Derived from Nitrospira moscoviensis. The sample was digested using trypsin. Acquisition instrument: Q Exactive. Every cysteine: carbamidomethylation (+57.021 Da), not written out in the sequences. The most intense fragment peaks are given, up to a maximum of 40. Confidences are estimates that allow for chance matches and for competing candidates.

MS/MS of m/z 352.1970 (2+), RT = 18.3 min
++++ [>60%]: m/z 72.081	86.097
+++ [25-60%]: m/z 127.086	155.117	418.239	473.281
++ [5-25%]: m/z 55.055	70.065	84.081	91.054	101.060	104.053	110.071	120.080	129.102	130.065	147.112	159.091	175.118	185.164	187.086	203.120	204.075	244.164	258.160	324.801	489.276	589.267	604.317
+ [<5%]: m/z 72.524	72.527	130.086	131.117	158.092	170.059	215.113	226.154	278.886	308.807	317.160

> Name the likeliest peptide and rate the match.
1. VMGALGR [0.90]

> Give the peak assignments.
86.097 L/I immonium
72.081 V immonium
473.281 y5
175.118 y1
604.317 y6
203.120 a2
104.053 M immonium
158.092 y1-NH3
215.113 y2-NH3